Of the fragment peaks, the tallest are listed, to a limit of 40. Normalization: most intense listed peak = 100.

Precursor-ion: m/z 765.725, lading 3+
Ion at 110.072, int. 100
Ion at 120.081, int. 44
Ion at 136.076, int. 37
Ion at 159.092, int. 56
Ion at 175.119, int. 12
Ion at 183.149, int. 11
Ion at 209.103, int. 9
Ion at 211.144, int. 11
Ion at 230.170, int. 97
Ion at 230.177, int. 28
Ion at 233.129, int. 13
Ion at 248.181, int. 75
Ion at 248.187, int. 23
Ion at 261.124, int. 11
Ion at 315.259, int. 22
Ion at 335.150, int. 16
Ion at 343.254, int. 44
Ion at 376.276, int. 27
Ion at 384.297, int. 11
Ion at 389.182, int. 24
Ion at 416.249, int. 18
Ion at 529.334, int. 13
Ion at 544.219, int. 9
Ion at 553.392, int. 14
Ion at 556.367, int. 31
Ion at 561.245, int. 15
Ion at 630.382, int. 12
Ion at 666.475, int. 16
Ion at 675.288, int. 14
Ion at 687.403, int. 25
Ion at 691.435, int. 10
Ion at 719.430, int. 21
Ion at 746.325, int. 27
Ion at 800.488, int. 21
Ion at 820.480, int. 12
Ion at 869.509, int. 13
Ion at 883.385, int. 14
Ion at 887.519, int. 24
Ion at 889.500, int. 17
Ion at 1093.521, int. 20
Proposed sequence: [+229.1629]-WITGLSWEPLHANPEC[+57.0215]R
Probability correct: 99%
Monoisotopic mass: 2294.1469 Da
Share of listed intensity explained: 53%
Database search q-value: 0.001
Protein's organism: Homo sapiens
Observed mass: 2294.153 Da
Matched peaks: 175.119 [y1], 335.150 [y2], 561.245 [y4], 675.288 [y5], 746.325 [y6], 883.385 [y7], 1093.521 [y9], 416.249 [b1], 529.334 [b2], 630.382 [b3], 687.403 [b4], 800.488 [b5], 887.519 [b6], 544.219 [y4-NH3], 869.509 [b6-H2O], 183.149 [int(PL-CO)], 209.103 [int(HA)], 211.144 [int(PL)], 110.072 [immonium H], 159.092 [immonium W], 230.170 [tag ion]

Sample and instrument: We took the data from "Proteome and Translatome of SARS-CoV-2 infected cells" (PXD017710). Sample origin: Homo sapiens. Experimental condition: run type: fraction series; material: cells; fraction: 8. Protease used: trypsin. Instrument used: Q Exactive HF. Fragmentation used: HCD.